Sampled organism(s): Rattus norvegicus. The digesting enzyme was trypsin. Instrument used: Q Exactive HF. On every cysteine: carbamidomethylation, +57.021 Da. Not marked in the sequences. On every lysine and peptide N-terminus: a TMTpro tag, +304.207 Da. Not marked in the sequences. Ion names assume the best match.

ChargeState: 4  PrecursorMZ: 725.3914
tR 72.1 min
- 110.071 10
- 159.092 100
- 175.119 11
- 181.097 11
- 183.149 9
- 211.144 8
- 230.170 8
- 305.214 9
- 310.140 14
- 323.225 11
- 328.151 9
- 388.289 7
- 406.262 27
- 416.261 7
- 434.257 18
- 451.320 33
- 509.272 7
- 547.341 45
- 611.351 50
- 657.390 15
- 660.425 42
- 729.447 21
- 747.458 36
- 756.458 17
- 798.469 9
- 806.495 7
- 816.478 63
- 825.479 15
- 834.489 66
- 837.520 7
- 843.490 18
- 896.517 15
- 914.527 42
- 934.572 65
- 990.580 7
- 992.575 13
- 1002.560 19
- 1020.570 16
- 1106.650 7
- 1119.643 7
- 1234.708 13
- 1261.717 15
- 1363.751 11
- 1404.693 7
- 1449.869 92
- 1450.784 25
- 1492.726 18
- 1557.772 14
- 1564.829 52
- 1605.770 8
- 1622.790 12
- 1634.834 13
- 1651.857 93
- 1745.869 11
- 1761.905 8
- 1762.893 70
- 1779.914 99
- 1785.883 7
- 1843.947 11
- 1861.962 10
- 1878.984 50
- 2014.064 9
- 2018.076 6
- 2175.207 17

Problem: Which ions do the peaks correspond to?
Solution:
* 175.12 = y1 +R
* 416.26 = y3 +QL
* 1106.65 = y6 +EKE
* 1234.71 = y7 +Q
* 1363.75 = y8 +E
* 1450.78 = y9 +S
* 1564.83 = y10 +N
* 1651.86 = y11 +S
* 1779.91 = y12 +Q
* 1878.98 = y13 +V
* 434.26 = b1 +E
* 547.34 = b2 +L
* 660.43 = b3 +L
* 747.46 = b4 +S
* 834.49 = b5 +S
* 1020.57 = b6 +W
* 1119.64 = b7 +V
* 1634.83 = y11-17
* 1761.91 = y12-18
* 1762.89 = y12-17
* 1861.96 = y13-17
* 729.45 = b4-18
* 816.48 = b5-18
* 1002.56 = b6-18
* 406.26 = a1
* 806.50 = a5
* 992.58 = a6
* 159.09 = W immonium
* 305.21 = whole tag

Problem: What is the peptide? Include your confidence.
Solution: ELLSSWVQSNSEQEKEQLR 99%

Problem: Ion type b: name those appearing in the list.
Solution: b1, b2, b3, b4, b5, b6 and b7.

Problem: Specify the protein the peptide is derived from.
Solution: Inter-alpha-trypsin inhibitor heavy chain 5 (Itih5, M0RAR2), residues 628 to 646.